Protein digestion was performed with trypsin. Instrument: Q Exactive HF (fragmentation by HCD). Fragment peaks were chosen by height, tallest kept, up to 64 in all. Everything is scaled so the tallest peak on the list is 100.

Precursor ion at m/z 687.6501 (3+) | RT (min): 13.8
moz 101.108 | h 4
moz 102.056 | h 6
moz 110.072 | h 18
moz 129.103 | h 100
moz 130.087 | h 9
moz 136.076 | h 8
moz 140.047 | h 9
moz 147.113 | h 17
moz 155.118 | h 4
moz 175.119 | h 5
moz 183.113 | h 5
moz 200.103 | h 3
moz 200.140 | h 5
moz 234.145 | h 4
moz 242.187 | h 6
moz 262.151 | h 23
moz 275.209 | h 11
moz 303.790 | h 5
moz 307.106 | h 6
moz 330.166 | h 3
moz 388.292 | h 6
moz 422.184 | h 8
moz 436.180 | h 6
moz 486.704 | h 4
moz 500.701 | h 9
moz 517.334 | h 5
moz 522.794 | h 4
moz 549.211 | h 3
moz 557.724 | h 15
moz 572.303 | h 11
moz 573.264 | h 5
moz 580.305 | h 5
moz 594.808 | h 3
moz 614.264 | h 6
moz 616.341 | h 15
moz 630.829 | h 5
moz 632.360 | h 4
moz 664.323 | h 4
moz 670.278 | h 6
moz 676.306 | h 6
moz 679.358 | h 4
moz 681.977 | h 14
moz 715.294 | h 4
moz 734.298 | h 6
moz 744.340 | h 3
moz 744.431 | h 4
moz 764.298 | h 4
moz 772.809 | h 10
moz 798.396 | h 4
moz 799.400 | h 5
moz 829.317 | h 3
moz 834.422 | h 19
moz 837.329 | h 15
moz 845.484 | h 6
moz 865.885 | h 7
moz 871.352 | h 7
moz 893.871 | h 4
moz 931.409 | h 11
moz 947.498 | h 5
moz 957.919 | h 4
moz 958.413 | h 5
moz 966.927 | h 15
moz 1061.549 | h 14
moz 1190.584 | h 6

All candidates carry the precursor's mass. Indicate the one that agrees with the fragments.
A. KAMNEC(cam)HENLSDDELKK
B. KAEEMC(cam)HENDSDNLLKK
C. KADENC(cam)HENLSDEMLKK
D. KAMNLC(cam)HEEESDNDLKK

Candidate A. Series b and y, matched ions: 26 for A, 9 for B, 9 for C and 10 for D.

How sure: 99%
Peak annotations: a1 = 101.108, immonium E = 102.056, immonium H = 110.072, y1-H2O = 129.103, y1-NH3 = 130.087, y1 = 147.113, b2-NH3 = 183.113, b2 = 200.140, internal LK = 242.187, y2 = 275.209, y3 = 388.292, b7²⁺ = 436.180, b8²⁺ = 500.701, y4 = 517.334, b9-NH3²⁺ = 549.211, b9²⁺ = 557.724, b10²⁺ = 614.264, y5 = 632.360, y11²⁺ = 664.323, precursor-NH3³⁺ = 681.977, b12²⁺ = 715.294, b6 = 734.298, y12²⁺ = 744.340, b13-NH3²⁺ = 764.298, b13²⁺ = 772.809, y7 = 834.422, b14²⁺ = 837.329, y14²⁺ = 865.885, b7 = 871.352, b15²⁺ = 893.871, y15²⁺ = 931.409, y8 = 947.498, b16²⁺ = 957.919, y16-NH3²⁺ = 958.413, y16²⁺ = 966.927, y9 = 1061.549, y10 = 1190.584